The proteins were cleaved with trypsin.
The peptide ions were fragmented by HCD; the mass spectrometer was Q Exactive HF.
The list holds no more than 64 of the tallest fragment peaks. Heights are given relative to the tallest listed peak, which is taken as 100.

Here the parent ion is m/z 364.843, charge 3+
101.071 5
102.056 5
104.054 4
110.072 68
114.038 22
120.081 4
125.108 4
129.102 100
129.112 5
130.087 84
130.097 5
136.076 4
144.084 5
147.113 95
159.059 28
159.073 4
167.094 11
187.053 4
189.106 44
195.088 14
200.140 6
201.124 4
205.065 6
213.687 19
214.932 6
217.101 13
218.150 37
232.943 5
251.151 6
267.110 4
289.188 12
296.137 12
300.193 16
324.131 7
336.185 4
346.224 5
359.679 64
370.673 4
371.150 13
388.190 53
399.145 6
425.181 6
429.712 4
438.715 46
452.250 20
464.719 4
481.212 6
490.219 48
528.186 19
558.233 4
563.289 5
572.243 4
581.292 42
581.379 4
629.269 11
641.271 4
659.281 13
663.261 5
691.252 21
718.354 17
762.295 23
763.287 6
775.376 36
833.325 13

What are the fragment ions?
147.113 (y1 +K), 218.150 (y2 +A), 289.188 (y3 +A), 452.250 (y4 +Y), 581.292 (y5 +E), 718.354 (y6 +H), 359.679 (y6^2), 775.376 (y7 +G), 388.190 (y7^2), 438.715 (y8^2 +T), 490.219 (y9^2 +C), 217.101 (b2 +LC), 641.271 (b6), 129.102 (y1-H2O), 130.087 (y1-NH3), 200.140 (y2-H2O), 201.124 (y2-NH3), 563.289 (y5-H2O), 429.712 (y8-H2O^2), 481.212 (y9-H2O^2), 189.106 (a2), 167.094 (internal GH-CO), 187.053 (internal CT-H2O), 195.088 (internal GH), 205.065 (internal CT), 267.110 (internal HE), 296.137 (internal TGH), 324.131 (internal GHE), 399.145 (internal CTGH), 425.181 (internal TGHE), 102.056 (immonium E), 110.072 (immonium H), 136.076 (immonium Y)

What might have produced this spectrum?
  LCTGHEYAAK, probability 0.99

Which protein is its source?
Calcium/calmodulin-dependent protein kinase type II subunit beta (Camk2b, P28652), residues 34 to 43.

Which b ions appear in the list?
b2 and b6.

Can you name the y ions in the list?
y1, y2, y3, y4, y5, y6, y7, y8 and y9.

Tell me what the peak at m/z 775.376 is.
The peak at m/z 775.376 comes from y7, that is, the last 7 residues (GHEYAAK), charge 1+.